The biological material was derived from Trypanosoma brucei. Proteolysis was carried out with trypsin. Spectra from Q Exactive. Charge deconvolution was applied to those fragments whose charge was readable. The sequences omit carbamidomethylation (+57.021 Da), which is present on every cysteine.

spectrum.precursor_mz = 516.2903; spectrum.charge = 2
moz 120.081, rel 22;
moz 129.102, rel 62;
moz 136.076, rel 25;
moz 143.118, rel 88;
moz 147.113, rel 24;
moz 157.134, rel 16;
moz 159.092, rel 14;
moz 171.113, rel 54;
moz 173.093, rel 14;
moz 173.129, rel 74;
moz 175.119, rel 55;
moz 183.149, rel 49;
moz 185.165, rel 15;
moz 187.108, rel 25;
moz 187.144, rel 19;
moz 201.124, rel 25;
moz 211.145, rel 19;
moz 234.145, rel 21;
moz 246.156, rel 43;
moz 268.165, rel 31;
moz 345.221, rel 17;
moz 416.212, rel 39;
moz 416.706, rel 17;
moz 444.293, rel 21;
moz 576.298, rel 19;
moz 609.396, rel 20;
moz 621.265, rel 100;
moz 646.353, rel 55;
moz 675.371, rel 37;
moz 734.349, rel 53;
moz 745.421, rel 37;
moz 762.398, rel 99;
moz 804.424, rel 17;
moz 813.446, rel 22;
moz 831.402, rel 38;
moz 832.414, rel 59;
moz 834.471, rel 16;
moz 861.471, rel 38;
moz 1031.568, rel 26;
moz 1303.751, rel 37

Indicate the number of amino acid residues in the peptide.
Residues: 10.

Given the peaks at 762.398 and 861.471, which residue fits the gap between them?
The separation is 99.073, consistent with valine (V) at residue mass 99.068.

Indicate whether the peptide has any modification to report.
No, none to report.

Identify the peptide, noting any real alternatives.
GLVSVDNISK
How sure: 0.99

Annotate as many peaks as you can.
129.10 y1-H2O, 143.12 a2, 147.11 y1, 171.11 b2, 234.15 y2, 576.30 y5, 675.37 y6, 762.40 y7, 861.47 y8, 1031.57 precursor

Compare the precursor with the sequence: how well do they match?
Against the calculated m/z of 516.2902, the error is +0.2 ppm.

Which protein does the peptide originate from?
Post-transcriptional regulator MKT1L (MKT1L, Q38C92), residues 384 to 393.

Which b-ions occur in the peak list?
b2.

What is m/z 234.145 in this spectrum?
That's y2 at m/z 234.145, in other words the last 2 residues (SK), charge 1+.